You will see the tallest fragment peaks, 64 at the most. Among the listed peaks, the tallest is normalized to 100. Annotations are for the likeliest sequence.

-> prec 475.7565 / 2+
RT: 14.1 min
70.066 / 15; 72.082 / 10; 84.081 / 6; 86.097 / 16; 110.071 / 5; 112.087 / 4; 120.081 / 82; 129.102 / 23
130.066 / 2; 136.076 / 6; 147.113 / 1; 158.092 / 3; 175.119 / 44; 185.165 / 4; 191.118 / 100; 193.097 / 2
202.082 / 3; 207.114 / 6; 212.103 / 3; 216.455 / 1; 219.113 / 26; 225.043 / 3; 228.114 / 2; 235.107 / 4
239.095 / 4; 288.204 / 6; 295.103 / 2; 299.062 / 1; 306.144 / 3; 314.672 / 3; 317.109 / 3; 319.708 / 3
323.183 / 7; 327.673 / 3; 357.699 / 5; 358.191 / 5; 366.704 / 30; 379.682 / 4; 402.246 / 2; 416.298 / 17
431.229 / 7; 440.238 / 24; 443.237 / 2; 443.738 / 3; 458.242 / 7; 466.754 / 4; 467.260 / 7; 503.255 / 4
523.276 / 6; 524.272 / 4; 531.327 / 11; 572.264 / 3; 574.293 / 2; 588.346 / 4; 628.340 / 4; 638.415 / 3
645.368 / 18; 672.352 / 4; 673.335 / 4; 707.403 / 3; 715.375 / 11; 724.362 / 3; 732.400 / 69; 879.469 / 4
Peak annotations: 175.119 y(1); 288.204 y(2); 416.298 y(3); 531.327 y(4); 645.368 y(5); 732.400 y(6); 366.704 y(6) 2+; 879.469 y(7); 440.238 y(7) 2+; 219.113 b(2); 306.144 b(3); 158.092 y(1)-NH3; 628.340 y(5)-NH3; 314.672 y(5)-NH3 2+; 715.375 y(6)-NH3; 357.699 y(6)-H2O 2+; 358.191 y(6)-NH3 2+; 431.229 y(7)-H2O 2+; 191.118 a(2); 466.754 precursor-H2O 2+; 202.082 int. SN; 207.114 int. FS-CO; 235.107 int. FS; 317.109 int. SND; 84.081 imm(K-NH3); 86.097 imm(L/I); 112.087 imm(R-NH3); 120.081 imm(F)
Call: AFSNDKIR
ID confidence: secure
Could also be: none in contention
Chemical formula: C41H67N13O13 | Monoisotopic mass: 949.4981 Da | Precursor error: +0.3 ppm | Bonds covered: 7 of 7 | Order not fixed by the main ion series: none

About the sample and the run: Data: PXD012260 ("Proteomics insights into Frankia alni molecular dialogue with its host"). Source organism: Frankia alni ACN14a. Conditions of this sample: strain: ACN14a. Cleaved with trypsin. The measurements were made on Q Exactive.